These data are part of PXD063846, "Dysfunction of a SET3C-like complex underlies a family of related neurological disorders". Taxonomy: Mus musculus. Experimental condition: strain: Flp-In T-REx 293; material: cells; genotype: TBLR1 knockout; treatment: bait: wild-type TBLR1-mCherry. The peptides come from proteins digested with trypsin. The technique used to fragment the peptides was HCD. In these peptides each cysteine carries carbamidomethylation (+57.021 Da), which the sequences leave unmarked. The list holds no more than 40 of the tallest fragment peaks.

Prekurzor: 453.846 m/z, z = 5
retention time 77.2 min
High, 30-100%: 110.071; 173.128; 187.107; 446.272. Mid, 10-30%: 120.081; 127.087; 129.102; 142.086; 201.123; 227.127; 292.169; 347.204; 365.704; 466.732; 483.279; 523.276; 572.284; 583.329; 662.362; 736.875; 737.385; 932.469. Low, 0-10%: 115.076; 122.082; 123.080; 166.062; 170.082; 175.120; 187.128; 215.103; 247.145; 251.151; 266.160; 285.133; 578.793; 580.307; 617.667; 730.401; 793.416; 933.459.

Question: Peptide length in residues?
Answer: Length: 20 residues.

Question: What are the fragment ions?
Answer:
175.120	y1
347.204	y3
446.272	y4
583.329	y5
292.169	y5²⁺
730.401	y6
365.704	y6²⁺
466.732	y8²⁺
523.276	y9²⁺
736.875	y13²⁺
617.667	y16³⁺
215.103	b2
578.793	y10-NH3²⁺
187.107	a2
173.128	internal SL-CO
201.123	internal SL
251.151	internal LH
266.160	internal HK
285.133	internal FH
110.071	imm H
120.081	imm F

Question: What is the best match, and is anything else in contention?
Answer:
1. DVSLLHKPTTQISDFHVATR (confidence 0.99)